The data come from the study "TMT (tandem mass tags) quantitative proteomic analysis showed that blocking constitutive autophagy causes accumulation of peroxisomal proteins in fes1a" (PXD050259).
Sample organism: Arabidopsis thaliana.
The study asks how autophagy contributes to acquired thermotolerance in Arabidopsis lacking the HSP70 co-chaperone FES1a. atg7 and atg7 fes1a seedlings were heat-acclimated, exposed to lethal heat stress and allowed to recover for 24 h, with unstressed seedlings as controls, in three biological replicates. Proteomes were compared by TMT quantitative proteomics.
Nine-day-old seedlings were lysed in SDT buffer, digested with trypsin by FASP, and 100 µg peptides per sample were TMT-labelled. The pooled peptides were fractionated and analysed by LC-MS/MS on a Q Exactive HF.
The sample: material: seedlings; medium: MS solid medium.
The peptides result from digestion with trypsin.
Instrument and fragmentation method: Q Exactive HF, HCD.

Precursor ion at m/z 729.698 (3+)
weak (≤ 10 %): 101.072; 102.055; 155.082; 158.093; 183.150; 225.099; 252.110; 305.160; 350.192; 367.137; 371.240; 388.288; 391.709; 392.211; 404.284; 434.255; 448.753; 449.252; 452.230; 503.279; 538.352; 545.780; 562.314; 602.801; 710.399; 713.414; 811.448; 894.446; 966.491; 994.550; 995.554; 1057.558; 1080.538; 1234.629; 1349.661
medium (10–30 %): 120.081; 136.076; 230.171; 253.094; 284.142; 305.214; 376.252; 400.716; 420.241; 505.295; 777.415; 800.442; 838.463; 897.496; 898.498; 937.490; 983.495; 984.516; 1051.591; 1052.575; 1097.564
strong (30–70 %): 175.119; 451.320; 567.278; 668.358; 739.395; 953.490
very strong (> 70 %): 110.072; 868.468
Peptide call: (+304.21)-AEYAVDHNN(+0.98)GTGALFFR (confident)
PTMs: a TMTpro tag on the N-terminus and deamidation on N9 | Molecular formula: C92[13C]7H144N24[15N]2O30 | Explained intensity: 56% | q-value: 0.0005
Annotated peaks:
175.119: y1
710.399: y6
811.448: y7
868.468: y8
983.495: y9
376.252: b1
505.295: b2
668.358: b3
739.395: b4
838.463: b5
953.490: b6
545.780: b7^2
602.801: b8^2
158.093: y1-NH3
305.160: y2-NH3
452.230: y3-NH3
225.099: int(DH-CO)
252.110: int(HN)
253.094: int(DH)
367.137: int(DHN)
102.055: immonium E
110.072: immonium H
120.081: immonium F
136.076: immonium Y
305.214: intact tag